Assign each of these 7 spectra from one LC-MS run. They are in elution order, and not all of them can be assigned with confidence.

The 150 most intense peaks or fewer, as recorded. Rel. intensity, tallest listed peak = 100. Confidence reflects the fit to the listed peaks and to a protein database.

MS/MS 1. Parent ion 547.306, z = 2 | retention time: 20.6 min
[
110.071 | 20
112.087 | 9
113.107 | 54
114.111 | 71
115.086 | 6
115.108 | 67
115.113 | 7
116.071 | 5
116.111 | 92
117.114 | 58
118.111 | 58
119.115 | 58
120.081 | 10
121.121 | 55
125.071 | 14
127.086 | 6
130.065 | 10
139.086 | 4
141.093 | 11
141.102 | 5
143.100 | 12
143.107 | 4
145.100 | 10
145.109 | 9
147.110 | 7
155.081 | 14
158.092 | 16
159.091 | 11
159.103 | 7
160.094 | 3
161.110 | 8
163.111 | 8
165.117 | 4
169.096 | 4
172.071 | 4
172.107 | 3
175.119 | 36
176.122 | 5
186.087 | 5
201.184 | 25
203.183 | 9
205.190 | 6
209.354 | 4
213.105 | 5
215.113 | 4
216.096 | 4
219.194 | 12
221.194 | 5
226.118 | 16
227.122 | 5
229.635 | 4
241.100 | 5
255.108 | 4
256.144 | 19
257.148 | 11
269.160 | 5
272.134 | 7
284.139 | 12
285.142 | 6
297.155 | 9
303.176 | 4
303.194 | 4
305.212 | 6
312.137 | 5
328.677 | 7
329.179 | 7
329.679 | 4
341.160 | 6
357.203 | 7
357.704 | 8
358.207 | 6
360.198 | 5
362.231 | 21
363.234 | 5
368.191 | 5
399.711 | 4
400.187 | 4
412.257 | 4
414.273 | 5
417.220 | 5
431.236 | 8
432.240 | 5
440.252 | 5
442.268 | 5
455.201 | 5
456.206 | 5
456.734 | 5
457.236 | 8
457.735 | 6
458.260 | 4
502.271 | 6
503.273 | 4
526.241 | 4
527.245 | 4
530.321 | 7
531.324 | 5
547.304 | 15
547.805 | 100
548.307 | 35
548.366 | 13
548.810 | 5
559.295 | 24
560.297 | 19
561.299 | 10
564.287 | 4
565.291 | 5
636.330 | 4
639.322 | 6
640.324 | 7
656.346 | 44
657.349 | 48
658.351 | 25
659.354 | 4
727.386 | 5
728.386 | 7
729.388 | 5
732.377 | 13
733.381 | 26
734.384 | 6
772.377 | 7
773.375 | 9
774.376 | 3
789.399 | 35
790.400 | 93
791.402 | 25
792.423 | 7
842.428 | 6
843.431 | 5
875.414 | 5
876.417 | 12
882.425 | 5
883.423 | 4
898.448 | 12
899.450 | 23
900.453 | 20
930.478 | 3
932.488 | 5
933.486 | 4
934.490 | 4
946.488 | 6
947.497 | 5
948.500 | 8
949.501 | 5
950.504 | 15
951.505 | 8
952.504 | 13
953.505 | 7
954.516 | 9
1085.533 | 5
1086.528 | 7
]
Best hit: [+304.2054]-GPAFNAGR (favoured)
Peak assignments: [(112.087, "immonium R-NH3"), (113.107, "reporter"), (114.111, "reporter"), (115.108, "reporter"), (115.113, "reporter"), (116.111, "reporter"), (117.114, "reporter"), (118.111, "reporter"), (119.115, "reporter"), (121.121, "reporter"), (158.092, "y1-NH3+"), (175.119, "y1+"), (176.122, "y1+ iso1"), (215.113, "y2-NH3+"), (303.176, "y3+"), (305.212, "whole tag"), (362.231, "b1+"), (363.234, "b1+ iso1"), (400.187, "y4-NH3+"), (417.220, "y4+"), (530.321, "b3+"), (531.324, "b3+ iso1"), (547.304, "p++"), (564.287, "y5+"), (732.377, "y7+")]

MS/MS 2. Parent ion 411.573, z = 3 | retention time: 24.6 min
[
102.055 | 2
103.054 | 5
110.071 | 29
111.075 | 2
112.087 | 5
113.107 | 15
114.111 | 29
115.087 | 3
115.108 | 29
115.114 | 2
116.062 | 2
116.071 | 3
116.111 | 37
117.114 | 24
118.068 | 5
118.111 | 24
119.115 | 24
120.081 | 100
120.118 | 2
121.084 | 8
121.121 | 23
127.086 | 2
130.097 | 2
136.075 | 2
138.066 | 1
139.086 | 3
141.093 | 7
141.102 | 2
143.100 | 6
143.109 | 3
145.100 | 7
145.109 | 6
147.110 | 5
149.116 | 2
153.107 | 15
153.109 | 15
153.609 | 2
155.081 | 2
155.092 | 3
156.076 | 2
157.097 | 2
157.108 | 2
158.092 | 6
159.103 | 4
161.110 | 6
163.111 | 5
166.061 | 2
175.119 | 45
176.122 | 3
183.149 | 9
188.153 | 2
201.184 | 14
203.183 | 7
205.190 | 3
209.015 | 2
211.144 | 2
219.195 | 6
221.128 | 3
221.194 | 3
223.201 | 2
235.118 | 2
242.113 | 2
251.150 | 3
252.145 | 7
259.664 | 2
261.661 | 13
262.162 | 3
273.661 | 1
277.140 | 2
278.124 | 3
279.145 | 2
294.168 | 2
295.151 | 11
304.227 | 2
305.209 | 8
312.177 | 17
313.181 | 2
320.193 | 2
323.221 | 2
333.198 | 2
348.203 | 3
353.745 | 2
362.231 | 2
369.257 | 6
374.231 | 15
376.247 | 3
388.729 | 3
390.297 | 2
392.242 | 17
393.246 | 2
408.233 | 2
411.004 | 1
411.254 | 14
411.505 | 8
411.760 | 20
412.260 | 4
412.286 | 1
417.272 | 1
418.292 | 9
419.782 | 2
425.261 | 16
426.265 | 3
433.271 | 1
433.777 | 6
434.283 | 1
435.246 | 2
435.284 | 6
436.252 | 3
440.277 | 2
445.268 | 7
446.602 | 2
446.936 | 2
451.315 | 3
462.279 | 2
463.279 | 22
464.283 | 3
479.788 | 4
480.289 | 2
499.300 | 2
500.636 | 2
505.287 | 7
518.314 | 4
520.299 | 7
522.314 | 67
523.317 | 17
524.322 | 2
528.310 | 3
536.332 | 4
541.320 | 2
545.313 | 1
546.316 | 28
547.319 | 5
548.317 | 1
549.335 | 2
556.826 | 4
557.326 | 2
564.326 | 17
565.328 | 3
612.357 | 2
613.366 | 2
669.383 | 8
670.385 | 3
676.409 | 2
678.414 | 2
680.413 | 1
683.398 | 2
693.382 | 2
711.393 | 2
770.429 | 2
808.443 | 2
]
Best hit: [+304.2054]-SATFPIHR (secure)
Calculated monoisotopic mass: 1231.6980 Da
Matched intensity: 56%
Bond coverage: 7 of 7
Cleavage: one end was not made by the enzyme
Peak assignments: [(110.071, "immonium H"), (111.075, "immonium H iso1"), (112.087, "immonium R-NH3"), (113.107, "reporter"), (114.111, "reporter"), (115.108, "reporter"), (115.114, "reporter"), (116.111, "reporter"), (117.114, "reporter"), (118.111, "reporter"), (119.115, "reporter"), (120.118, "reporter"), (121.121, "reporter"), (157.108, "y1-H2O+"), (158.092, "y1-NH3+"), (175.119, "y1+"), (176.122, "y1+ iso1"), (183.149, "int. PI-CO"), (211.144, "int. PI"), (251.150, "int. IH"), (261.661, "y4++"), (262.162, "y4++ iso1"), (294.168, "y2-H2O+"), (295.151, "y2-NH3+"), (312.177, "y2+"), (313.181, "y2+ iso1"), (348.203, "int. PIH"), (392.242, "b1+"), (393.246, "b1+ iso1"), (408.233, "y3-NH3+"), (425.261, "y3+"), (426.265, "y3+ iso1"), (435.284, "a2+"), (445.268, "b2-H2O+"), (463.279, "b2+"), (464.283, "b2+ iso1"), (505.287, "y4-NH3+"), (522.314, "y4+"), (523.317, "y4+ iso1"), (524.322, "y4+ iso2"), (536.332, "a3+"), (546.316, "b3-H2O+"), (547.319, "b3-H2O+ iso1"), (548.317, "b3-H2O+ iso2"), (564.326, "b3+"), (565.328, "b3+ iso1"), (669.383, "y5+"), (670.385, "y5+ iso1"), (683.398, "a4+"), (693.382, "b4-H2O+"), (711.393, "b4+"), (770.429, "y6+"), (808.443, "b5+")]

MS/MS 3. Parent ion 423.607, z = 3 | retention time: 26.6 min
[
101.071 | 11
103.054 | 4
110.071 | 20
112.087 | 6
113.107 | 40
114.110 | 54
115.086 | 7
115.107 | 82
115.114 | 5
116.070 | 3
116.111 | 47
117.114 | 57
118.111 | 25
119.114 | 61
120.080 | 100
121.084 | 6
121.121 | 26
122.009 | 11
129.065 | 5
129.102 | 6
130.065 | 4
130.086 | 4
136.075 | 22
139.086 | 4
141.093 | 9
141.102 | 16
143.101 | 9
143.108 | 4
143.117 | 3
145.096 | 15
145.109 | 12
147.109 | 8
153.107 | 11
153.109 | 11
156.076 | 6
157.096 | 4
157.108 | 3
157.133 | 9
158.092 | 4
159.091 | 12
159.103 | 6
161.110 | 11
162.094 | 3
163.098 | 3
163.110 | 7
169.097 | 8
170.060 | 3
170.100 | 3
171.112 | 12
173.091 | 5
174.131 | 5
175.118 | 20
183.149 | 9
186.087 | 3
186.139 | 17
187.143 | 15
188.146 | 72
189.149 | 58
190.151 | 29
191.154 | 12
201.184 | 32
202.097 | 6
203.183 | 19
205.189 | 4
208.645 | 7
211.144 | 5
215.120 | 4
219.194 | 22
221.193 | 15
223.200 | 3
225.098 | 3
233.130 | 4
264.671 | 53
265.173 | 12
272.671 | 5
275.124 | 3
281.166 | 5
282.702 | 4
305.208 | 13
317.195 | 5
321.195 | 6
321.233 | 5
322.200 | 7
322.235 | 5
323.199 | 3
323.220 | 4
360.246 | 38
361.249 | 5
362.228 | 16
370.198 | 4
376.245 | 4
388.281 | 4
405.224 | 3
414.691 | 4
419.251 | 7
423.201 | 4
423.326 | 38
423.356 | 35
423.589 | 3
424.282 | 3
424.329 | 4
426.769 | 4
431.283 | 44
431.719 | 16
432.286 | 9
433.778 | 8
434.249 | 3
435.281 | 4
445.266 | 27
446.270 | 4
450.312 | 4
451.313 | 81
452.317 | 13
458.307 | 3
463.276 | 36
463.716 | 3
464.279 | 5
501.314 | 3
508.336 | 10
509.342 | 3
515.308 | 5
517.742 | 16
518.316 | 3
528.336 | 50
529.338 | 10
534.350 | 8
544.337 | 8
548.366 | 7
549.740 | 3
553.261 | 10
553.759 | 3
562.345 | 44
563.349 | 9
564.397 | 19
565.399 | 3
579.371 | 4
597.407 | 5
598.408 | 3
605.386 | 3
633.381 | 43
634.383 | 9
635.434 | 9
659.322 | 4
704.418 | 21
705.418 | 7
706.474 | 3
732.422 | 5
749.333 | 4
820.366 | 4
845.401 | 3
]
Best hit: [+304.2054]-VASAALK[+304.2054] as its M+1 isotope (favoured)
Peak assignments: [(113.107, "reporter"), (114.110, "reporter"), (115.107, "reporter"), (115.114, "reporter"), (116.111, "reporter"), (117.114, "reporter"), (118.111, "reporter"), (119.114, "reporter"), (121.121, "reporter"), (265.173, "y5+++"), (282.702, "y2++"), (305.208, "whole tag"), (451.313, "y1+"), (452.317, "y1+ iso1"), (534.350, "a3+"), (544.337, "b3-H2O+"), (562.345, "b3+"), (563.349, "b3+ iso1"), (564.397, "y2+"), (565.399, "y2+ iso1"), (605.386, "a4+"), (633.381, "b4+"), (634.383, "b4+ iso1"), (635.434, "y3+"), (704.418, "b5+"), (705.418, "b5+ iso1"), (706.474, "y4+")]

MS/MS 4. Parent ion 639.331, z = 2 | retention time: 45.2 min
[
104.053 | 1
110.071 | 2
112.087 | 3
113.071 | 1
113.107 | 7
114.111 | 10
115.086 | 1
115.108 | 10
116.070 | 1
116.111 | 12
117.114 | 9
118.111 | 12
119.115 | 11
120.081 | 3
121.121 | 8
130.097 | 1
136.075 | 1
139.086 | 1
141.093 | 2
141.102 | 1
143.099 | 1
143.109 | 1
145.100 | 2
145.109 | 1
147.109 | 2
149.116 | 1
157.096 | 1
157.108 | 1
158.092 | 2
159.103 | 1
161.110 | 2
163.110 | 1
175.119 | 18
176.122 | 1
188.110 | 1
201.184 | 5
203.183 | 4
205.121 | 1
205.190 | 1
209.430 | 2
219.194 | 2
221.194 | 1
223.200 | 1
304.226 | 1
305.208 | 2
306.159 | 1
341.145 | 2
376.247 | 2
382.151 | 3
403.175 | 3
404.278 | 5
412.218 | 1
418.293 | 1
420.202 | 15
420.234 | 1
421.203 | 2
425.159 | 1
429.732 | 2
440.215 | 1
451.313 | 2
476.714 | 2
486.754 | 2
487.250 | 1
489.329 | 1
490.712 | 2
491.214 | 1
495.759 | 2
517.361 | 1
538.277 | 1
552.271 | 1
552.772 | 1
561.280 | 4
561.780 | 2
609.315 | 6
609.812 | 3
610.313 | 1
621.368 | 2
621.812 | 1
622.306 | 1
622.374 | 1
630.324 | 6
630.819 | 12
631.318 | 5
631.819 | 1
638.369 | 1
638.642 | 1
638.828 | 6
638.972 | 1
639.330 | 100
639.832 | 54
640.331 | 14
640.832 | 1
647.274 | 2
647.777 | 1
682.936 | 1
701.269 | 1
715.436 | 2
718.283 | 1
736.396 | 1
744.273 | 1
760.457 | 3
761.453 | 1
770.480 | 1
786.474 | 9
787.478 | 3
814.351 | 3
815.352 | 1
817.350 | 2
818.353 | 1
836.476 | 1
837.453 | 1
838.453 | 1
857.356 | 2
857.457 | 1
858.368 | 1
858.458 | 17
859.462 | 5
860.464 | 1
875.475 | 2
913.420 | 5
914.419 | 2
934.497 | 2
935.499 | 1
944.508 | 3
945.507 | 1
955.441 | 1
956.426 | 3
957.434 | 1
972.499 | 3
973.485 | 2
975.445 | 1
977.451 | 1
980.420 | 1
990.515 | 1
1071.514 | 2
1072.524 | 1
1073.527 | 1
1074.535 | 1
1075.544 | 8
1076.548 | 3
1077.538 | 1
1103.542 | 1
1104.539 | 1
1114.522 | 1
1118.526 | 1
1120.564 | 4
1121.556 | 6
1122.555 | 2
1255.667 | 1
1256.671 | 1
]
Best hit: [+304.2054]-VIGFDNMR plus a sodium ion in place of a proton (+21.982 Da), site not determined (probable)
Peak assignments: [(104.053, "immonium M"), (112.087, "immonium R-NH3"), (113.107, "reporter"), (114.111, "reporter"), (115.108, "reporter"), (116.111, "reporter"), (117.114, "reporter"), (118.111, "reporter"), (119.115, "reporter"), (121.121, "reporter"), (157.108, "y1-H2O+"), (158.092, "y1-NH3+"), (175.119, "y1+"), (176.122, "y1+ iso1"), (306.159, "y2+"), (403.175, "y3-NH3+"), (404.278, "b1+"), (420.202, "y3+"), (421.203, "y3+ iso1"), (517.361, "b2+"), (630.324, "p-H2O++"), (630.819, "p-NH3++"), (631.318, "p-NH3++ iso1"), (631.819, "p-NH3++ iso2"), (639.330, "p++"), (639.832, "p++ iso1"), (640.331, "p++ iso2"), (640.832, "p++ iso3"), (744.273, "y6-NH3+"), (857.356, "y7-NH3+"), (858.458, "b5+"), (859.462, "b5+ iso1"), (860.464, "b5+ iso2"), (944.508, "a6+"), (945.507, "a6+ iso1"), (972.499, "b6+"), (1075.544, "a7+"), (1076.548, "a7+ iso1"), (1103.542, "b7+"), (1104.539, "b7+ iso1")]

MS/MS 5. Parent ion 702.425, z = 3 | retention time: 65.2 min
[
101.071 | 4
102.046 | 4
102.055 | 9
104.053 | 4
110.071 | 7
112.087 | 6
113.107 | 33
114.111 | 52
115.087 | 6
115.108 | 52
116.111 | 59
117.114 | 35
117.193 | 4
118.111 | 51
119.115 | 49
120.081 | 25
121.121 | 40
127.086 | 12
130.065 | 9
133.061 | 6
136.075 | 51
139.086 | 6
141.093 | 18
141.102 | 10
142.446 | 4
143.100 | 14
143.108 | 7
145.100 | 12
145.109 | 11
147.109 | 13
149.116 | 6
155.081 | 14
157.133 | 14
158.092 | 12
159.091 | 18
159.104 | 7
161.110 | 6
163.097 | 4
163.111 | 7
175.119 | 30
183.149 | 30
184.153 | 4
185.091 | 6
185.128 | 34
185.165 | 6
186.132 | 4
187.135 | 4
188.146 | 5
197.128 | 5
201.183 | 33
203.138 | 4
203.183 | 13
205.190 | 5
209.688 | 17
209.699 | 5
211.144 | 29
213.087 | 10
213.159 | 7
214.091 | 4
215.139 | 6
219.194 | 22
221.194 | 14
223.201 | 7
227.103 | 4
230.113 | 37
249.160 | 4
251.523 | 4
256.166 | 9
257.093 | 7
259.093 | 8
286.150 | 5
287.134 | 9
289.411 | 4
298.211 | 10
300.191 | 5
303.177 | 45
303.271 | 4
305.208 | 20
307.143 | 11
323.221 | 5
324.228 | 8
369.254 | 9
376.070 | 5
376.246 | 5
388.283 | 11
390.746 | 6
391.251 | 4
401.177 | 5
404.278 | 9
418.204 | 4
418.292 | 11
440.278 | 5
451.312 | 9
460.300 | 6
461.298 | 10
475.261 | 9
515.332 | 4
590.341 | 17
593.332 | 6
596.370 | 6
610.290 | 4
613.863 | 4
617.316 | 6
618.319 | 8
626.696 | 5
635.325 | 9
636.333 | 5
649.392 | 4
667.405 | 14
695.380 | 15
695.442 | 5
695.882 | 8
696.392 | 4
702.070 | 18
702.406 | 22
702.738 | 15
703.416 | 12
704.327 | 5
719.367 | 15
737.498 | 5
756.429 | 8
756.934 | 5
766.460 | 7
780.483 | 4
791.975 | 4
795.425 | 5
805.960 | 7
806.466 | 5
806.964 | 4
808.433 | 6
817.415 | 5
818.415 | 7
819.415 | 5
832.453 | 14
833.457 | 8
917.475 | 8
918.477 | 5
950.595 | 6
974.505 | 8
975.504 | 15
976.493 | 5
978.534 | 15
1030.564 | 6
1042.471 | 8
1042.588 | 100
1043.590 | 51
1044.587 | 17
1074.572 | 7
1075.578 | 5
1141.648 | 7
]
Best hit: LALAYK[+304.2054]VPIITTVDGAR (secure)
Calculated monoisotopic mass: 2104.2563 Da
Matched intensity: 45%
Bond coverage: 10 of 16
Peak assignments: [(112.087, "immonium R-NH3"), (113.107, "reporter"), (114.111, "reporter"), (115.108, "reporter"), (116.111, "reporter"), (117.114, "reporter"), (118.111, "reporter"), (119.115, "reporter"), (121.121, "reporter"), (136.075, "immonium Y"), (157.133, "a2+"), (158.092, "y1-NH3+"), (175.119, "y1+"), (185.128, "b2+"), (186.132, "b2+ iso1"), (256.166, "int. ALA"), (286.150, "y3-NH3+"), (298.211, "b3+"), (303.177, "y3+"), (324.228, "int. PII"), (401.177, "y4-NH3+"), (418.204, "y4+"), (618.319, "y6+"), (667.405, "int. AYK[+304.2054]"), (695.442, "int. YK[+304.2054]V"), (719.367, "y7+"), (832.453, "y8+"), (833.457, "y8+ iso1"), (1042.588, "y10+"), (1043.590, "y10+ iso1"), (1044.587, "y10+ iso2"), (1141.648, "y11+")]

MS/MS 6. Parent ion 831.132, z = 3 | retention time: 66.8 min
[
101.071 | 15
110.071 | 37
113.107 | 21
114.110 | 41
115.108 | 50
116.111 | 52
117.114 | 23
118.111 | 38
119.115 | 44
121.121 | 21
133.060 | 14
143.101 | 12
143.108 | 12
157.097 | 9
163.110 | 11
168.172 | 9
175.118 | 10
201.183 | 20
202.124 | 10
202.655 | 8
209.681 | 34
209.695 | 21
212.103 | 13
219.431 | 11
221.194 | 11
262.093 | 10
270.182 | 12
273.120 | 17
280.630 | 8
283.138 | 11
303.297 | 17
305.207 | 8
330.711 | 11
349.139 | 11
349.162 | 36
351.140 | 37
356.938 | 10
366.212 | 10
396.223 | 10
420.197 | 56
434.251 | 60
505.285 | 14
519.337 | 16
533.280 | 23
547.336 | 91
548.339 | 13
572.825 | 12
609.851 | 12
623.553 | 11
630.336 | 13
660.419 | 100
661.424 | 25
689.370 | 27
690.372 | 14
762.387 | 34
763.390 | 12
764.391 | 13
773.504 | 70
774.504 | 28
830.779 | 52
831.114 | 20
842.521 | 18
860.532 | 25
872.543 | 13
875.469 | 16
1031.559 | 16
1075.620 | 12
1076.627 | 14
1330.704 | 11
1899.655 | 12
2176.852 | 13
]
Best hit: [+304.2054]-EIILSTNSGQIGVLPNHAPIN (secure)
Calculated monoisotopic mass: 2490.3749 Da
Matched intensity: 68%
Bond coverage: 11 of 20
Cleavage: one end was not made by the enzyme
Peak assignments: [(101.071, "immonium Q"), (110.071, "immonium H"), (113.107, "reporter"), (114.110, "reporter"), (115.108, "reporter"), (116.111, "reporter"), (117.114, "reporter"), (118.111, "reporter"), (119.115, "reporter"), (121.121, "reporter"), (133.060, "y1+"), (157.097, "int. GV"), (212.103, "int. PN"), (270.182, "int. IGV"), (273.120, "int. SGQ"), (349.162, "int. PNH"), (396.223, "y4-H2O+"), (420.197, "int. PNHA"), (434.251, "b1+"), (519.337, "a2+"), (547.336, "b2+"), (548.339, "b2+ iso1"), (572.825, "y11++"), (630.336, "int. PNHAPI"), (660.419, "b3+"), (661.424, "b3+ iso1"), (762.387, "y7+"), (763.390, "y7+ iso1"), (773.504, "b4+"), (774.504, "b4+ iso1"), (842.521, "b5-H2O+"), (860.532, "b5+"), (875.469, "y8+"), (1031.559, "y10+"), (1075.620, "b7+"), (1076.627, "b7+ iso1"), (1330.704, "b10-NH3+")]

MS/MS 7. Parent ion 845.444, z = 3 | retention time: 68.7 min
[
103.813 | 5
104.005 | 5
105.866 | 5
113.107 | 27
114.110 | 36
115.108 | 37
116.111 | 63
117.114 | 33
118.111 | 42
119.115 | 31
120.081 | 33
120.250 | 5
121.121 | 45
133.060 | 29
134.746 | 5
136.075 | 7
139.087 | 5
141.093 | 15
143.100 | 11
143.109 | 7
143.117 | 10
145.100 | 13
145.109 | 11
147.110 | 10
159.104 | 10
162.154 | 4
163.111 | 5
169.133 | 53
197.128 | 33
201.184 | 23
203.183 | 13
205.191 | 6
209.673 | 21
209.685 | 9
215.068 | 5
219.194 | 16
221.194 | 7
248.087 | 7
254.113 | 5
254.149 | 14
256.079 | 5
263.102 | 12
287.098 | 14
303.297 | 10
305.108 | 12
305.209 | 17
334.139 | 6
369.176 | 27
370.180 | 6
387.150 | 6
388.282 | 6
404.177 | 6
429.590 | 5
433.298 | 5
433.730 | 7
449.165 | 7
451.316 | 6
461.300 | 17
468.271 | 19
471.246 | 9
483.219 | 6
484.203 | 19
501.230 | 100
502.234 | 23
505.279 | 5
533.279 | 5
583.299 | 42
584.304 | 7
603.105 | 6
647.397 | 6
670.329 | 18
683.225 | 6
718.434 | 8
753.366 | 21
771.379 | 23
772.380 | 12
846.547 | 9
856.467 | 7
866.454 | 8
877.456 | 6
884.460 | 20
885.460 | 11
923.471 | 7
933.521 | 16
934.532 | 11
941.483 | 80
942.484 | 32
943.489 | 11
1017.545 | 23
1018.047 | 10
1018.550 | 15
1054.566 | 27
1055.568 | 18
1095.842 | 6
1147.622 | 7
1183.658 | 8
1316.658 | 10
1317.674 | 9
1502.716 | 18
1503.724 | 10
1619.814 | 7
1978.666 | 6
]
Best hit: [+304.2054]-YDSTLGIFDADVK[+304.2054]PVGDN (secure)
Calculated monoisotopic mass: 2533.3162 Da
Matched intensity: 75%
Bond coverage: 16 of 17
Cleavage: one end was not made by the enzyme
Peak assignments: [(113.107, "reporter"), (114.110, "reporter"), (115.108, "reporter"), (116.111, "reporter"), (117.114, "reporter"), (118.111, "reporter"), (119.115, "reporter"), (121.121, "reporter"), (133.060, "y1+"), (136.075, "immonium Y"), (169.133, "int. PV-CO"), (197.128, "int. PV"), (248.087, "y2+"), (254.149, "int. PVG"), (263.102, "int. FD"), (287.098, "y3-H2O+"), (305.108, "y3+"), (305.209, "whole tag"), (334.139, "int. FDA"), (369.176, "int. PVGD"), (370.180, "int. PVGD iso1"), (387.150, "y4-NH3+"), (404.177, "y4+"), (449.165, "int. FDAD"), (468.271, "b1+"), (483.219, "y5-H2O+"), (484.203, "y5-NH3+"), (501.230, "y5+"), (502.234, "y5+ iso1"), (583.299, "b2+"), (584.304, "b2+ iso1"), (647.397, "int. DVK[+304.2054]"), (670.329, "b3+"), (718.434, "int. ADVK[+304.2054]"), (753.366, "b4-H2O+"), (771.379, "b4+"), (772.380, "b4+ iso1"), (856.467, "a5+"), (866.454, "b5-H2O+"), (884.460, "b5+"), (885.460, "b5+ iso1"), (923.471, "b6-H2O+"), (933.521, "y6+"), (934.532, "y6+ iso1"), (941.483, "b6+"), (942.484, "b6+ iso1"), (943.489, "b6+ iso2"), (1017.545, "b13++"), (1018.047, "b13++ iso1"), (1018.550, "b13++ iso2"), (1054.566, "b7+"), (1055.568, "b7+ iso1"), (1147.622, "y8+"), (1316.658, "b9+"), (1502.716, "b11+"), (1503.724, "b11+ iso1")]

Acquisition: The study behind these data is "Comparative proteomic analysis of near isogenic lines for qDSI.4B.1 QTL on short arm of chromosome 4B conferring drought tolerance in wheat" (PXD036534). Sample origin: Triticum aestivum. Near-isogenic wheat lines differing at the drought tolerance QTL qDSI.4B.1 on chromosome 4BS (tolerant versus susceptible isolines) were grown under well-watered or drought stress conditions, and flag leaves were sampled 7 days after anthesis. Leaf proteomes were compared by iTRAQ 8-plex labelling to find proteins behind the tolerance, with three biological replicates. Conditions of this sample: strain: near-isogenic line pair qDSI.4B.1-8; material: flag leaf; time: 7 days after anthesis; fraction: 8. The proteins were cleaved with trypsin. Recorded on Q Exactive HF.